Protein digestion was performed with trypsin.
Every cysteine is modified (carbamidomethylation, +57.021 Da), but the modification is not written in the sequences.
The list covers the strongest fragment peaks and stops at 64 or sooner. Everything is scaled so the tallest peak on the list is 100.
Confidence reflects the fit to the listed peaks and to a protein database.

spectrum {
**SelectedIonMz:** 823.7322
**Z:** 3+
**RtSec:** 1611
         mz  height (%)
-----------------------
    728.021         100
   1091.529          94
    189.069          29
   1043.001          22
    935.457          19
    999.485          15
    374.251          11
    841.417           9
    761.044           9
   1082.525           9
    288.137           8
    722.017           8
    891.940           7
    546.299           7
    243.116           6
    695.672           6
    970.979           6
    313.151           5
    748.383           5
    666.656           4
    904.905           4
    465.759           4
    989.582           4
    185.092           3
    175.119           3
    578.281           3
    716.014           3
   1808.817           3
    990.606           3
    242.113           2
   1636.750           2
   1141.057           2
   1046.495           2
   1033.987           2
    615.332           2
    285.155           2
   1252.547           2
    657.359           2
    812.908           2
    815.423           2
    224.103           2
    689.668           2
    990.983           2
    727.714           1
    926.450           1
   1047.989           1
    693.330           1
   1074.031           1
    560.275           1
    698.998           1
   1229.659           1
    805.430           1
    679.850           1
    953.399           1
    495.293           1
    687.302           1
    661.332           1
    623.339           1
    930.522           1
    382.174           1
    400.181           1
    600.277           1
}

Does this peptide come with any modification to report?
No, none to report.

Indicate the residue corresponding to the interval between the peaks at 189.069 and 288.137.
Observed 99.068, residue mass 99.068, matched to valine (V).

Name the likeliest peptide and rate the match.
GMVPSGASTGEHEAVELRDGDKAR
How sure: 99%

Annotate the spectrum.
- 175.119: y1+
- 185.092: internal PS
- 189.069: b2+
- 224.103: internal PSG-H2O
- 242.113: internal PSG
- 288.137: b3+
- 313.151: internal PSGA
- 374.251: y3+
- 400.181: internal PSGAS
- 465.759: y8++
- 546.299: y5+
- 600.277: b7+
- 615.332: y11++
- 661.332: y6+
- 679.850: y12++
- 728.021: y21+++
- 748.383: y13++
- 761.044: y22+++
- 812.908: y14++
- 841.417: y15++
- 891.940: y16++
- 926.450: y17-H2O++
- 935.457: y17++
- 970.979: y18++
- 999.485: y19++
- 1033.987: y20-H2O++
- 1043.001: y20++
- 1082.525: y21-H2O++
- 1091.529: y21++
- 1141.057: y22++
- 1229.659: y11+